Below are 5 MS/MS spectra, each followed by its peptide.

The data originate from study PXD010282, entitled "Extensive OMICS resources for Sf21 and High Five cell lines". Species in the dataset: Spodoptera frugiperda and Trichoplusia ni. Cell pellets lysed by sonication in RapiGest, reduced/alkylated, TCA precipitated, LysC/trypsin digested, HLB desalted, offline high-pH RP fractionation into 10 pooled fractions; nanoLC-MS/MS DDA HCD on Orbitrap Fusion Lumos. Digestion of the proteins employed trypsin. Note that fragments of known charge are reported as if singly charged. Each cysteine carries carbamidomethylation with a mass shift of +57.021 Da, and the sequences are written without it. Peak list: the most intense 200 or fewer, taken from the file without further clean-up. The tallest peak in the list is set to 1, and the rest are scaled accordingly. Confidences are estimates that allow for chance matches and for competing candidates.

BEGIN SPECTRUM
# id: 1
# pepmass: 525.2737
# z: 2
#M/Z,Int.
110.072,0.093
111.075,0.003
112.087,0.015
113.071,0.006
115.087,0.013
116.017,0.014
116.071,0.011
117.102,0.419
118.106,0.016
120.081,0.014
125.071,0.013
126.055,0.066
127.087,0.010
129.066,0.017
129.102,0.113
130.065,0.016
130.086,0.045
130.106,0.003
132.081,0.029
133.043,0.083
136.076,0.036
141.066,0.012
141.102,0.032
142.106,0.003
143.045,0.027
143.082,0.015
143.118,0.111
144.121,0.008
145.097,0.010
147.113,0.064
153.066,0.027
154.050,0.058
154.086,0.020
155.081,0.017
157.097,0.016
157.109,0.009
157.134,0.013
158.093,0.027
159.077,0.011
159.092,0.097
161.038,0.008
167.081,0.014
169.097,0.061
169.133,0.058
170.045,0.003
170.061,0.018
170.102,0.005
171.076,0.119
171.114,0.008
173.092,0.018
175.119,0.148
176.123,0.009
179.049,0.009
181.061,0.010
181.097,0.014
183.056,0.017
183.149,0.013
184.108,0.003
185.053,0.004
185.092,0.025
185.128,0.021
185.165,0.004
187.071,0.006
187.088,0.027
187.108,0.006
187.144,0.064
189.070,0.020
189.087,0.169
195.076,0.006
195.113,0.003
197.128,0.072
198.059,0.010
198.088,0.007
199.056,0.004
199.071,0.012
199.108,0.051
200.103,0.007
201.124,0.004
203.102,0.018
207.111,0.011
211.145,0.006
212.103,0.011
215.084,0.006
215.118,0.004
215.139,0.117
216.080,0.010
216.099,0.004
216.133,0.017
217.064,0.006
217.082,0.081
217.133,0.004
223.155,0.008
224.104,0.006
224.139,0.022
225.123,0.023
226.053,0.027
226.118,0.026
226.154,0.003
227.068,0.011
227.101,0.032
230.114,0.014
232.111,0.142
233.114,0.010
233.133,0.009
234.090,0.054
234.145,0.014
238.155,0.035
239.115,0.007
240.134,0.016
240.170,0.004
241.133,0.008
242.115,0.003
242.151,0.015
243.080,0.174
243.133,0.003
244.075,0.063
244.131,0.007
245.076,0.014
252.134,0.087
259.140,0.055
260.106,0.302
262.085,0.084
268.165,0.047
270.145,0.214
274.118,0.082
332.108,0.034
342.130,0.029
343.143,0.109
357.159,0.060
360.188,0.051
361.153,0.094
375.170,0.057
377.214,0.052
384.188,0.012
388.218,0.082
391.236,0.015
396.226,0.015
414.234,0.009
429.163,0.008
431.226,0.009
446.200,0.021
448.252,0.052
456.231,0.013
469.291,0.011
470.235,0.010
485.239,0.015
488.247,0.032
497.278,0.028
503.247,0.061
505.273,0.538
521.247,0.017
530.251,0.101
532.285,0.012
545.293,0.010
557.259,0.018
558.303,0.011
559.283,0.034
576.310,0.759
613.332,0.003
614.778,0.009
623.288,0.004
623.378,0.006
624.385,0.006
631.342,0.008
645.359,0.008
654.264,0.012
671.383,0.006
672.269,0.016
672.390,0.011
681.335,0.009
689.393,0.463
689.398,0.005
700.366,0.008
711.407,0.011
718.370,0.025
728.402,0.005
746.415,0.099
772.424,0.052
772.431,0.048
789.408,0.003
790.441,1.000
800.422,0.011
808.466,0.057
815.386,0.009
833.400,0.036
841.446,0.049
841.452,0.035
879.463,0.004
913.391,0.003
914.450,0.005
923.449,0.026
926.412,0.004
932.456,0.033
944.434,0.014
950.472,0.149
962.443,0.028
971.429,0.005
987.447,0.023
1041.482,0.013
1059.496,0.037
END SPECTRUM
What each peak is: 175.119 is y1; 377.214 is y3; 448.252 is y4; 505.273 is y5; 576.310 is y6; 689.393 is y7; 790.441 is y8; 950.472 is y9; 260.106 is b2; 361.153 is b3; 157.109 is y1-H2O; 158.093 is y1-NH3; 259.140 is y2-NH3; 360.188 is y3-NH3; 431.226 is y4-NH3; 488.247 is y5-NH3; 558.303 is y6-H2O; 559.283 is y6-NH3; 671.383 is y7-H2O; 772.431 is y8-H2O; 932.456 is y9-H2O; 343.143 is b3-H2O; 456.231 is b4-H2O; 232.111 is a2; 129.066 is int. AG; 145.097 is int. AT-CO; 155.081 is int. AT-H2O; 157.134 is int. LA-CO; 173.092 is int. AT; 185.092 is int. TT-H2O; 185.128 is int. LA; 187.144 is int. TL-CO; 197.128 is int. TL-H2O; 200.103 is int. AGA; 203.102 is int. TT; 212.103 is int. GAT-H2O; 215.139 is int. TL; 230.114 is int. GAT; 234.090 is int. CT-CO; 242.151 is int. LAG; 244.075 is int. CT-H2O; 262.085 is int. CT; 357.159 is int. CTL-H2O; 375.170 is int. CTL; 112.087 is imm R-NH3; 133.043 is imm C(cam); 176.123 is y1 isotope; 233.114 is a2 isotope; 245.076 is int. CT-H2O isotope
Matches: {"VCTLAGATTR": "99%"}
PTMs: only the fixed ones; Theoretical neutral mass: 1048.5335 Da; Share of listed intensity explained: 54%; Backbone bonds with an ion: 8 of 9

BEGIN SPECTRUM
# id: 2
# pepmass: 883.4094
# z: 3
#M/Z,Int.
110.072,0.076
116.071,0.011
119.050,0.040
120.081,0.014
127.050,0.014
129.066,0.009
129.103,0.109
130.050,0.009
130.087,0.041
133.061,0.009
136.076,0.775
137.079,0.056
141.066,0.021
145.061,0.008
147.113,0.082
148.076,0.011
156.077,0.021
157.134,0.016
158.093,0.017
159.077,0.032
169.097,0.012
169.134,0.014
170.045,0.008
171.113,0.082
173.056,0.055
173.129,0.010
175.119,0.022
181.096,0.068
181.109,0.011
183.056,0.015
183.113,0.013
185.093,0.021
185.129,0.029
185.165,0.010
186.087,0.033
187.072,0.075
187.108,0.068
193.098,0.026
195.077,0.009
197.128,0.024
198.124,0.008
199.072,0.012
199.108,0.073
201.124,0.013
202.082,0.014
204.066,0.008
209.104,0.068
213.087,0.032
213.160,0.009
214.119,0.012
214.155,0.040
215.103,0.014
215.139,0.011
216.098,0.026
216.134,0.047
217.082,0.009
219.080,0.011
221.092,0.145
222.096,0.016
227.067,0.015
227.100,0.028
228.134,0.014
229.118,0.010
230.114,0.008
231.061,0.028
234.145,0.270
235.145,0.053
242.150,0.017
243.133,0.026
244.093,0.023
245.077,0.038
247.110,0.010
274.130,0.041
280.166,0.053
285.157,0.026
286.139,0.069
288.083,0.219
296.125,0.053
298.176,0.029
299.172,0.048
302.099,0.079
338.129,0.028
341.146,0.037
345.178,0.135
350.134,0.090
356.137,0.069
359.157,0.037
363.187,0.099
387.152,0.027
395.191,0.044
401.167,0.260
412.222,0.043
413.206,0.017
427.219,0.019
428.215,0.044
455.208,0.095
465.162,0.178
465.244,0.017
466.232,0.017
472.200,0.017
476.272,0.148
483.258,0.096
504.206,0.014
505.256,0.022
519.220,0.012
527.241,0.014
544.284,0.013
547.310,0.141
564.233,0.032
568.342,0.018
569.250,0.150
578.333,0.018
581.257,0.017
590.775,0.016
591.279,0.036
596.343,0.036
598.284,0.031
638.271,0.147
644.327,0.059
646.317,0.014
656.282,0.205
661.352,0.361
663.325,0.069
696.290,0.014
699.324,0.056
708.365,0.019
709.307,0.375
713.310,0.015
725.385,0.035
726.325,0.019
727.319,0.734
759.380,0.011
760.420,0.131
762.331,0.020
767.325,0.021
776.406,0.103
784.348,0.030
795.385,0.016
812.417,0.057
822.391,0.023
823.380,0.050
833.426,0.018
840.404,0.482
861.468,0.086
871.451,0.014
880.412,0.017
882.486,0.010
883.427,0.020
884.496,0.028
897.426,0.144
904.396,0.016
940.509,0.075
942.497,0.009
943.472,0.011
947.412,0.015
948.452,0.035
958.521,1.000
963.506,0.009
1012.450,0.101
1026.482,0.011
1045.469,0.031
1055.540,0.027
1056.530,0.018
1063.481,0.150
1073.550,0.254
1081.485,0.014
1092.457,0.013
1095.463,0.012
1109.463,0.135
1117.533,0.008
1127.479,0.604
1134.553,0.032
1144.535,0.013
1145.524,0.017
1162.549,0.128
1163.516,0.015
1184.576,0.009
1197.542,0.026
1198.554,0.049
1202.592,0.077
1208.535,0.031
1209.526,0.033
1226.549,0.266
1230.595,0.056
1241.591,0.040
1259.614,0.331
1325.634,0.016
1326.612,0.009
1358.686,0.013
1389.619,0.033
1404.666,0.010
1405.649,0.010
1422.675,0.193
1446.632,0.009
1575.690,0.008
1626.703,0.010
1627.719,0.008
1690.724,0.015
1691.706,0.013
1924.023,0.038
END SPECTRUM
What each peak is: 147.113 is y1; 234.145 is y2; 363.187 is y3; 476.272 is y4; 547.310 is y5; 661.352 is y6; 760.420 is y7; 861.468 is y8; 958.521 is y9; 1073.550 is y10; 1202.592 is y11; 1259.614 is y12; 1422.675 is y13; 209.104 is b2; 356.137 is b3; 455.208 is b4; 569.250 is b5; 656.282 is b6; 727.319 is b7; 840.404 is b8; 897.426 is b9; 1012.450 is b10; 1127.479 is b11; 1226.549 is b12; 1389.619 is b13; 1446.632 is b14; 1575.690 is b15; 129.103 is y1-H2O; 130.087 is y1-NH3; 216.134 is y2-H2O; 345.178 is y3-H2O; 644.327 is y6-NH3; 940.509 is y9-H2O; 1055.540 is y10-H2O; 1056.530 is y10-NH3; 1184.576 is y11-H2O; 1404.666 is y13-H2O; 1405.649 is y13-NH3; 338.129 is b3-H2O; 505.256 is b5-CH4SO; 638.271 is b6-H2O; 663.325 is b7-CH4SO; 709.307 is b7-H2O; 776.406 is b8-CH4SO; 822.391 is b8-H2O; 823.380 is b8-NH3; 833.426 is b9-CH4SO; 948.452 is b10-CH4SO; 1063.481 is b11-CH4SO; 1109.463 is b11-H2O; 1162.549 is b12-CH4SO; 1208.535 is b12-H2O; 1209.526 is b12-NH3; 1626.703 is b16-CH4SO; 181.109 is a2; 699.324 is a7; 1198.554 is a12; 141.066 is int. SA-H2O; 145.061 is int. GD-CO; 157.134 is int. AL-CO; 158.093 is int. NA-CO; 159.077 is int. SA; 171.113 is int. LG; 173.056 is int. GD; 173.129 is int. TV-CO; 181.096 is int. PT-H2O; 183.113 is int. TV-H2O; 185.093 is int. DP-CO; 185.129 is int. AL; 186.087 is int. NA; 187.072 is int. GE; 187.108 is int. DV-CO; 193.098 is int. YG-CO; 199.072 is int. ES-H2O; 199.108 is int. PT; 201.124 is int. TV; 202.082 is int. NS; 213.087 is int. DP; 214.119 is int. VN; 215.103 is int. DV; 215.139 is int. LE-CO; 217.082 is int. ES; 219.080 is int. AM(+15.99); 221.092 is int. YG; 227.067 is int. ED-H2O; 231.061 is int. DD; 242.150 is int. ALG; 243.133 is int. LE; 245.077 is int. ED; 247.110 is int. M(+15.99)V; 280.166 is int. PTV-H2O; 285.157 is int. VNA; 286.139 is int. LGD; 288.083 is int. GDD; 298.176 is int. PTV; 299.172 is int. NAL; 302.099 is int. GED; 350.134 is int. YGE; 387.152 is int. GDDV; 401.167 is int. LGDD; 412.222 is int. PTVN; 413.206 is int. DPTV; 428.215 is int. NALE; 465.162 is int. YGED; 483.258 is int. PTVNA; 596.343 is int. PTVNAL; 110.072 is imm H; 136.076 is imm Y; 137.079 is imm Y isotope; 222.096 is int. YG isotope; 1627.719 is b16-CH4SO isotope
Matches: {"HAM(+15.99)VNSALGDDVYGEDPTVNALESK": "99%"}
PTMs: oxidation on M3; Theoretical neutral mass: 2647.2072 Da; Share of listed intensity explained: 86%; Backbone bonds with an ion: 23 of 24

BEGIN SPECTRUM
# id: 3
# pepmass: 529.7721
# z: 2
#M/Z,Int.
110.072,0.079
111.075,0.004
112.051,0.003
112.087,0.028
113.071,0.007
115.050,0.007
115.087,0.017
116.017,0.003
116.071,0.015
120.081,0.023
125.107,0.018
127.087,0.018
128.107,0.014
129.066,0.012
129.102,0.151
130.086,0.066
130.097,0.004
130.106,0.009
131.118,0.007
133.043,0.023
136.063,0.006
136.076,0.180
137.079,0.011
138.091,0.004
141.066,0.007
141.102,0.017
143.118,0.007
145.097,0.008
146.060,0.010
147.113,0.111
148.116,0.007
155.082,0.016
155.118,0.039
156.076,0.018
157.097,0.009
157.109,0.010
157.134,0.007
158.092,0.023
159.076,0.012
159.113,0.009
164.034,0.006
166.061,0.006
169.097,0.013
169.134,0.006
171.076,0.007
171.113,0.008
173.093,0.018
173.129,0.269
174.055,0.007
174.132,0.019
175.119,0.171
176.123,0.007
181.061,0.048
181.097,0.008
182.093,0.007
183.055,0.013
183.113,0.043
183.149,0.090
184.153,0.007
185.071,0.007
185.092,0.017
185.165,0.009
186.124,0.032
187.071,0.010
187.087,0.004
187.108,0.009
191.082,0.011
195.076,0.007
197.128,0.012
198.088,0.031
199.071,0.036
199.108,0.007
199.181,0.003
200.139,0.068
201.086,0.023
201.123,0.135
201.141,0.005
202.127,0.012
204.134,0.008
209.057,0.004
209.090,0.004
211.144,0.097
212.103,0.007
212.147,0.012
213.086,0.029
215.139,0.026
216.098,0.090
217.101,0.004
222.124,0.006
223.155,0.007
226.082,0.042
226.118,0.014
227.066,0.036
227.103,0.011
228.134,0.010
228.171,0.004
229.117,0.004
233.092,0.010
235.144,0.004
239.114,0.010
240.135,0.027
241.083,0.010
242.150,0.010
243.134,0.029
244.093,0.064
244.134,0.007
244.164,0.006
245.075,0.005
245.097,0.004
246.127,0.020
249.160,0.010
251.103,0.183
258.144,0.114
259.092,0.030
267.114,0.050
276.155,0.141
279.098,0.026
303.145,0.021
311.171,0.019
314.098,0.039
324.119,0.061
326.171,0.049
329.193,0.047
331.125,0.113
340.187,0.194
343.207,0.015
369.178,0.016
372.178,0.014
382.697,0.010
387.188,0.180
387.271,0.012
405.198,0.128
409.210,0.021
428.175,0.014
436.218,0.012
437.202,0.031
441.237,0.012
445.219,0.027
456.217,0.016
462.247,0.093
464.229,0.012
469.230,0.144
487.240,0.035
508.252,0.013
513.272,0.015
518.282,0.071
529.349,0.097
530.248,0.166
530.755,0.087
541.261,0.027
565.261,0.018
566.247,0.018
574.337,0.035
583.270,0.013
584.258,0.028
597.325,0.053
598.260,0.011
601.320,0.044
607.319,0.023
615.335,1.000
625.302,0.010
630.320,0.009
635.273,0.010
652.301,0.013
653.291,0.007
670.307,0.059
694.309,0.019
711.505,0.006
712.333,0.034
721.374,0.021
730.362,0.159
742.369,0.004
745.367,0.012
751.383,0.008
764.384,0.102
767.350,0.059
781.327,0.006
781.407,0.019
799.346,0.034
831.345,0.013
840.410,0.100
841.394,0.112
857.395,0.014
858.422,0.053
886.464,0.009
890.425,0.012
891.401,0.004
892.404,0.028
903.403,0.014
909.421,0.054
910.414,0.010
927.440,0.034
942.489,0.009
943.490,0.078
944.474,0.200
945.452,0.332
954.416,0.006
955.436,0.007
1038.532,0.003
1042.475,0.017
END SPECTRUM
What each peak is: 147.113 is y1; 276.155 is y2; 405.198 is y3; 518.282 is y4; 615.335 is y5; 730.362 is y6; 858.422 is y7; 945.452 is y8; 201.123 is b2; 541.261 is b5; 129.102 is y1-H2O; 130.086 is y1-NH3; 258.144 is y2-H2O; 387.188 is y3-H2O; 597.325 is y5-H2O; 840.410 is y7-H2O; 841.394 is y7-NH3; 927.440 is y8-H2O; 464.229 is y8-H2O++; 183.113 is b2-H2O; 311.171 is b3-H2O; 173.129 is a2; 183.149 is int. PL-CO; 185.092 is int. DP-CO; 198.088 is int. SQ-H2O; 211.144 is int. PL; 213.086 is int. DP; 215.139 is int. LE-CO; 216.098 is int. SQ; 241.083 is int. EE-H2O; 243.134 is int. LE; 244.093 is int. QD; 259.092 is int. EE; 326.171 is int. DPL; 331.125 is int. SQD; 340.187 is int. PLE; 372.178 is int. LEE; 428.175 is int. SQDP; 469.230 is int. PLEE; 130.106 is y1-H2O isotope; 148.116 is y1 isotope; 174.132 is a2 isotope; 184.153 is int. PL-CO isotope; 202.127 is b2 isotope; 212.147 is int. PL isotope; 217.101 is int. SQ isotope
Matches: {"ISQDPLEEK": "99%"}
PTMs: none; Theoretical neutral mass: 1057.5292 Da; Share of listed intensity explained: 54%; Backbone bonds with an ion: 8 of 8

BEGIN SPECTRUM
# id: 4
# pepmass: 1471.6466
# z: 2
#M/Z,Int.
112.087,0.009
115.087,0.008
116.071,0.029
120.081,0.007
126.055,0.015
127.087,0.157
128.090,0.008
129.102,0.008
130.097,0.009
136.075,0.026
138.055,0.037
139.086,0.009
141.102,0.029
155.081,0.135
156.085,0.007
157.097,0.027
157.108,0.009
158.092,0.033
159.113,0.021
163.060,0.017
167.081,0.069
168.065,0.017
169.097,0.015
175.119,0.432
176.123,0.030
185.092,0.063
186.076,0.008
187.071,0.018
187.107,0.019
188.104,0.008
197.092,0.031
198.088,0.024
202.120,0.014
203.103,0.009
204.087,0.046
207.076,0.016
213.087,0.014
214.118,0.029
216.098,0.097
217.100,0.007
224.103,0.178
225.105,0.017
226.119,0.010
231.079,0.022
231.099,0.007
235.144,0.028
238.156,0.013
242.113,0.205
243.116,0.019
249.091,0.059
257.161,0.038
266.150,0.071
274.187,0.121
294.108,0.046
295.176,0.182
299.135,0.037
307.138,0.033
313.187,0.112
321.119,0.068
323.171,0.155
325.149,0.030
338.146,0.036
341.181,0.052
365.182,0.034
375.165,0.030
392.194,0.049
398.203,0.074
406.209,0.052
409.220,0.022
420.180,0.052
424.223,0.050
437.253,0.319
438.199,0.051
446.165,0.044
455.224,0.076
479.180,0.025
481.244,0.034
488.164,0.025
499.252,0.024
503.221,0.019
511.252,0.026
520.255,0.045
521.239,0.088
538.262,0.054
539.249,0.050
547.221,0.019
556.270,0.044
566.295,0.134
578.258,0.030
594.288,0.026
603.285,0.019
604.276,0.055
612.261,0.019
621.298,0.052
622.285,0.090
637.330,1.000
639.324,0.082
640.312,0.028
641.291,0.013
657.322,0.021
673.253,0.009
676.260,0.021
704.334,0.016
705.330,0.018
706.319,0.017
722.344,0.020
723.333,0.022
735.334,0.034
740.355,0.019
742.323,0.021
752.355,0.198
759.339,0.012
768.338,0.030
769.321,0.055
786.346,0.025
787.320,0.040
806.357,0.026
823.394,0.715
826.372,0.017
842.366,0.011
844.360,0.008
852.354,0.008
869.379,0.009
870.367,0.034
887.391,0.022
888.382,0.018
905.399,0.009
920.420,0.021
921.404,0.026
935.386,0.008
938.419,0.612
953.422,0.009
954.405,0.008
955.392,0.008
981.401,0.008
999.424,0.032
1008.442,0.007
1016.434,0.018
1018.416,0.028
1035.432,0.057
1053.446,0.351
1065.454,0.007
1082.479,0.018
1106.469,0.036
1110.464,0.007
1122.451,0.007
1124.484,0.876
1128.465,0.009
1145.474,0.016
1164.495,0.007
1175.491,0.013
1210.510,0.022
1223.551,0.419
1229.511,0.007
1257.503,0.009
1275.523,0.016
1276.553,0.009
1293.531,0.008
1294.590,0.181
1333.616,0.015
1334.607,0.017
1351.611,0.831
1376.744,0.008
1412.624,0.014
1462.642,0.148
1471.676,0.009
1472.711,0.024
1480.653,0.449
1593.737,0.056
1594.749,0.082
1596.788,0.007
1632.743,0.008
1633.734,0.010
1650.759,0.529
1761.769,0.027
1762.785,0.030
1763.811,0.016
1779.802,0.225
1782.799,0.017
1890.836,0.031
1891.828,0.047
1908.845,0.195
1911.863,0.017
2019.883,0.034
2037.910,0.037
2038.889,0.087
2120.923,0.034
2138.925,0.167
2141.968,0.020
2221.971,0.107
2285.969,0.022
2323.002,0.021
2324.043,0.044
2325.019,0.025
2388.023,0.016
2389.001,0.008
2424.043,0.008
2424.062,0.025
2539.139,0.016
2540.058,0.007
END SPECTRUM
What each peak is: 175.119 is y1; 274.187 is y2; 437.253 is y3; 566.295 is y4; 637.330 is y5; 752.355 is y6; 823.394 is y7; 938.419 is y8; 1053.446 is y9; 1124.484 is y10; 1223.551 is y11; 1294.590 is y12; 1351.611 is y13; 1480.653 is y14; 1593.737 is y15; 1650.759 is y16; 1779.802 is y17; 1908.845 is y18; 2138.925 is y20; 2285.969 is y21; 155.081 is b2; 242.113 is b3; 341.181 is b4; 455.224 is b5; 556.270 is b6; 657.322 is b7; 905.399 is b9; 1462.642 is b14; 157.108 is y1-H2O; 158.092 is y1-NH3; 257.161 is y2-NH3; 735.334 is y6-NH3; 1035.432 is y9-H2O; 1106.469 is y10-H2O; 1632.743 is y16-H2O; 1633.734 is y16-NH3; 1890.836 is y18-H2O; 1891.828 is y18-NH3; 2019.883 is y19-H2O; 2120.923 is y20-H2O; 2221.971 is y21-CH4SO; 2424.062 is y23-CH4SO; 224.103 is b3-H2O; 323.171 is b4-H2O; 438.199 is b5-NH3; 538.262 is b6-H2O; 539.249 is b6-NH3; 740.355 is b8-CH4SO; 786.346 is b8-H2O; 887.391 is b9-H2O; 888.382 is b9-NH3; 1016.434 is b10-H2O; 1145.474 is b11-H2O; 127.087 is a2; 214.118 is a3; 313.187 is a4; 157.097 is int. PS-CO; 159.113 is int. SV-CO; 167.081 is int. PS-H2O; 169.097 is int. SV-H2O; 185.092 is int. PS; 187.071 is int. EG; 187.107 is int. SV; 188.104 is int. NT-CO; 198.088 is int. NT-H2O; 203.103 is int. TT; 213.087 is int. TE-H2O; 216.098 is int. NT; 231.079 is int. TM(+15.99)-H2O; 231.099 is int. TE; 249.091 is int. TM(+15.99); 398.203 is int. PSVN; 479.180 is int. TM(+15.99)TE; 499.252 is int. PSVNT; 112.087 is imm R-NH3; 136.075 is imm Y; 128.090 is a2 isotope; 156.085 is b2 isotope; 176.123 is y1 isotope; 217.100 is int. NT isotope; 225.105 is b3-H2O isotope; 243.116 is b3 isotope; 1594.749 is y15 isotope
Matches: {"GPSVNTTM(+15.99)TEEEGLEGAVADDADAEYVR": "99%"}
PTMs: oxidation on M8; Theoretical neutral mass: 2941.2771 Da; Share of listed intensity explained: 78%; Backbone bonds with an ion: 26 of 27

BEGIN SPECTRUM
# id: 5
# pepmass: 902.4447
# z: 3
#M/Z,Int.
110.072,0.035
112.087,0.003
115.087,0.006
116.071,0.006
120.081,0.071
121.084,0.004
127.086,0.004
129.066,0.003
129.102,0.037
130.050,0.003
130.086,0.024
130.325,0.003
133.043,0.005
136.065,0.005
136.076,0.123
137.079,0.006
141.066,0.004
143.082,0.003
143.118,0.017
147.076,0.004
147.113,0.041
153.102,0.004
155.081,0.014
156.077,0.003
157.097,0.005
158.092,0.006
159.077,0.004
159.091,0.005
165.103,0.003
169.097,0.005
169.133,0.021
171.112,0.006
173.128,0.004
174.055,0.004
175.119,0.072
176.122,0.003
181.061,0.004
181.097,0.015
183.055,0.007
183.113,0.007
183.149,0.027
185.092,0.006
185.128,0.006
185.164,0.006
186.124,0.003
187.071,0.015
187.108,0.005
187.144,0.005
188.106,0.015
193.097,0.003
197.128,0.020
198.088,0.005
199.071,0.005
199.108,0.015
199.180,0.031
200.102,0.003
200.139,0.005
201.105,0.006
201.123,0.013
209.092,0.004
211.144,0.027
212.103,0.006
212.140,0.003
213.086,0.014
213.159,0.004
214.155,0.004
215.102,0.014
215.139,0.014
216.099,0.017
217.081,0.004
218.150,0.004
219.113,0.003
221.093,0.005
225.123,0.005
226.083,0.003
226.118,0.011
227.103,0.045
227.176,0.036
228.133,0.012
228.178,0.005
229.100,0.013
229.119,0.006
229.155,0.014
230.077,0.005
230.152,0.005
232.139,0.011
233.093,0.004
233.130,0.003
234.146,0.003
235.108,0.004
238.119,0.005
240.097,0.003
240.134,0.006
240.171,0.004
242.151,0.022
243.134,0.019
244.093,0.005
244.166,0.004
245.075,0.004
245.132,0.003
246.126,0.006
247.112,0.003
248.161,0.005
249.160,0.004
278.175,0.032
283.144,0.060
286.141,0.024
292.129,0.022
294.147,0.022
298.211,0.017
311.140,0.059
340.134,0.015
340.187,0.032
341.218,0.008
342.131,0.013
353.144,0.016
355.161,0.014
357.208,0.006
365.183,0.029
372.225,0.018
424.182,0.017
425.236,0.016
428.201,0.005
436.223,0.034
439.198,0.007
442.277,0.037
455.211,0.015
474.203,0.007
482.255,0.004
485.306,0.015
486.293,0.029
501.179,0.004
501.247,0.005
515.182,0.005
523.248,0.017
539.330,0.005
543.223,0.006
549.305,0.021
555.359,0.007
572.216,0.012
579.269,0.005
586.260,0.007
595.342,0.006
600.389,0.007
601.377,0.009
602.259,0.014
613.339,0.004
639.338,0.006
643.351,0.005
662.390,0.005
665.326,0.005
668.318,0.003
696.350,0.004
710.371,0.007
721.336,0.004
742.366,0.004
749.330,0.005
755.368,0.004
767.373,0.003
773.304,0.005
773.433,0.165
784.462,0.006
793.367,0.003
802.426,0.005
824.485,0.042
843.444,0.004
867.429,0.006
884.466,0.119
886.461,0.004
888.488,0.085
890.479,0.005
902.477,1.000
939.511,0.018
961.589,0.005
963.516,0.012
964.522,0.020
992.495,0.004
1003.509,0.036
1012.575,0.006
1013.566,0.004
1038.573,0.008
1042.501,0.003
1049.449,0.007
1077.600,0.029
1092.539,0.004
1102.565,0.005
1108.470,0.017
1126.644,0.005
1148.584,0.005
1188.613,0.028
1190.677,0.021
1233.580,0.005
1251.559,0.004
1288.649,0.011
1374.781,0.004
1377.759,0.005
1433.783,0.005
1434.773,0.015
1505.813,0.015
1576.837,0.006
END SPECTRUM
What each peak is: 147.113 is y1; 294.147 is y2; 365.183 is y3; 436.223 is y4; 549.305 is y5; 662.390 is y6; 888.488 is y8; 1003.509 is y9; 1102.565 is y10; 1288.649 is y12; 311.140 is b2; 474.203 is b3; 602.259 is b4; 749.330 is b5; 1108.470 is b9; 129.102 is y1-H2O; 130.086 is y1-NH3; 230.152 is y2-CH4SO; 372.225 is y4-CH4SO; 485.306 is y5-CH4SO; 773.433 is y7-H2O; 824.485 is y8-CH4SO; 939.511 is y9-CH4SO; 283.144 is a2; 721.336 is a5; 286.141 is int. VDA; 298.211 is int. IIA; 340.187 is int. PEI; 342.131 is int. DPE; 425.236 is int. PLVD; 439.198 is int. FYQ; 455.211 is int. DPEI; 595.342 is int. PLVDAV; 120.081 is imm F; 136.076 is imm Y; 121.084 is imm F isotope; 137.079 is imm Y isotope
Matches: {"YFYQFSTNGPLVDAVDPEIIAAM(+15.99)K": "99%"}
PTMs: oxidation on M23; Theoretical neutral mass: 2704.3095 Da; Share of listed intensity explained: 30%; Backbone bonds with an ion: 15 of 23